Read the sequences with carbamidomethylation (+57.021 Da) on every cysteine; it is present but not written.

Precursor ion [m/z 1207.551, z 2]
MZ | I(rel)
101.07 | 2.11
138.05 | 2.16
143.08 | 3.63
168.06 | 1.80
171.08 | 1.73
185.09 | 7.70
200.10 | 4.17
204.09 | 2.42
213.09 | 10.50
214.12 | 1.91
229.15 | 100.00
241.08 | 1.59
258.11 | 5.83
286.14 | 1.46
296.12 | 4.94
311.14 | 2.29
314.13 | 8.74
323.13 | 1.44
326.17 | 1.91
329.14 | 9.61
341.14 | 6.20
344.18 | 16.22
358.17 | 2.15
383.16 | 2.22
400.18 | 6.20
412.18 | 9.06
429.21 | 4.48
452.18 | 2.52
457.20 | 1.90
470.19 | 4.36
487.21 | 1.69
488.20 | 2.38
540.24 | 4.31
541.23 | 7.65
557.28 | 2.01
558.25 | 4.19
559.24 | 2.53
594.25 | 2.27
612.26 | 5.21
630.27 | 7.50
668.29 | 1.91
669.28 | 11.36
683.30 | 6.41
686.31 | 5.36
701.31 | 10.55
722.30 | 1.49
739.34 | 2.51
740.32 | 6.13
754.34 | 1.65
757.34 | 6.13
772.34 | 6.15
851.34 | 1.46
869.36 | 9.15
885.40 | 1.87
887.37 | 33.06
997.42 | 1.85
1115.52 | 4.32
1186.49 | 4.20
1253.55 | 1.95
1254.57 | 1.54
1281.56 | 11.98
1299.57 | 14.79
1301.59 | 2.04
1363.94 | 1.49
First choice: QASAAQEAQEDGLPDTSSAAAADPL (probable, 90%)
PTMs: none
Monoisotopic mass: 2413.0881 Da
Share of listed intensity explained: 69%
Labelled peaks: 101.07: a1, 143.08: internal-AA, 185.09: internal-PD-CO, 200.10: b2, 213.09: internal-PD, 214.12: internal-AAA, 229.15: y2, 258.11: internal-QE, 286.14: internal-DGL, 296.12: internal-PDT-H2O, 311.14: internal-AQE-H2O, 314.13: internal-PDT, 326.17: y3-H2O, 329.14: internal-AQE, 341.14: b4-NH3, 344.18: y3, 358.17: b4, 400.18: internal-AAQE, 412.18: b5-NH3, 429.21: b5, 457.20: internal-QEAQ, 540.24: b6-NH3, 559.24: internal-PDTSSA, 668.29: b7-H2O, 669.28: b7-NH3, 686.31: b7, 739.34: b8-H2O, 740.32: b8-NH3, 757.34: b8, 885.40: b9, 997.42: b10-NH3, 1115.52: y12, 1186.49: b12, 1281.56: b13-H2O, 1299.57: b13

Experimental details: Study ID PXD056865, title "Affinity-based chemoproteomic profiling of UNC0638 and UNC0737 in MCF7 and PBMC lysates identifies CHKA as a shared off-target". The sample analysed here came from Homo sapiens. Recorded for this sample: strain: peripheral blood mononuclear cells; material: whole cell lysate; extract: affinity pull-down on immobilised UNC0965 (biotinylated UNC0638). The digesting enzyme was trypsin. The instrument was Q Exactive. Where isotope peaks gave a fragment's charge, it was converted to its singly charged m/z.